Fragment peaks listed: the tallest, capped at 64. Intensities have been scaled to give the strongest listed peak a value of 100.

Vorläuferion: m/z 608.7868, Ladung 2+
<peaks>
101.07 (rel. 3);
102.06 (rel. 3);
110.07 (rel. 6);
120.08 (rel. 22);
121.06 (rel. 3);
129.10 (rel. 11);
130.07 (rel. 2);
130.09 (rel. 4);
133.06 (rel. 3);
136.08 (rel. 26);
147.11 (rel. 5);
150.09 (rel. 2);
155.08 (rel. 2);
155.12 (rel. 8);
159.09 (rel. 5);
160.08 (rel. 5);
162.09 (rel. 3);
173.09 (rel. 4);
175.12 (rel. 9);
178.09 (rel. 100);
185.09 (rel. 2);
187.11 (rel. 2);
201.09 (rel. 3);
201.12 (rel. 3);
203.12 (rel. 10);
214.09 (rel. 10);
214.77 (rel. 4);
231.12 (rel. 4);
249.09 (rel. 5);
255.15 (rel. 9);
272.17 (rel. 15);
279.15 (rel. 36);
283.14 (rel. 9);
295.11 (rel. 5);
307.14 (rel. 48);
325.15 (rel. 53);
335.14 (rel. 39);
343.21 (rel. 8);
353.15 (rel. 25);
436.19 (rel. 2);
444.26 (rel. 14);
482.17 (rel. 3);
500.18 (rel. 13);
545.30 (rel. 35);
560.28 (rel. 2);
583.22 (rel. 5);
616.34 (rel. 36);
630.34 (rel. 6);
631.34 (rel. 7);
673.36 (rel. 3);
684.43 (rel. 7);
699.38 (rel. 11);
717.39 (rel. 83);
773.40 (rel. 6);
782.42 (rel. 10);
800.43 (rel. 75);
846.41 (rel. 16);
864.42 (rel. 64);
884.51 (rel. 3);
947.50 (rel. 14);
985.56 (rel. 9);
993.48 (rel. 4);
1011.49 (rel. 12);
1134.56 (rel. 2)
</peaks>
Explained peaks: 175.12 y_1 | 272.17 y_2 | 343.21 y_3 | 444.26 y_4 | 545.30 y_5 | 616.34 y_6 | 717.39 y_7 | 864.42 y_8 | 1011.49 y_9 | 353.15 b_2 | 500.18 b_3 | 255.15 y_2-NH3 | 699.38 y_7-H2O | 800.43 y_8-CH4SO | 846.41 y_8-H2O | 947.50 y_9-CH4SO | 993.48 y_9-H2O | 335.14 b_2-H2O | 436.19 b_3-CH4SO | 482.17 b_3-H2O | 583.22 b_4-H2O | 178.09 a_1 | 325.15 a_2 | 155.08 internal TA-H2O | 173.09 internal TA | 249.09 internal M[+15.9949]T | 295.11 internal FM[+15.9949] | 120.08 imm F | 136.08 imm Y
Possible identities:
  [+42.0106]-YFM[+15.9949]TATTAPR	strong
Modified residues: acetylation on the N-terminus and oxidation on M3
Elemental formula: C54H81N13O17S
Precursor mass error: -0.3 ppm
Matched intensity: 74%
Residues the ladder does not order: none

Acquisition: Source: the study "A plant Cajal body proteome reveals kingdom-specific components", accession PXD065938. Sample origin: Nicotiana benthamiana. Conditions of this sample: material: leaf; extract: streptavidin-enriched biotinylated proteins; treatment: biotin labelling; method: Q Exactive HF, top7; pooled peak list. Proteins were digested with trypsin. The software merged each recognised isotope cluster into one peak at charge 1.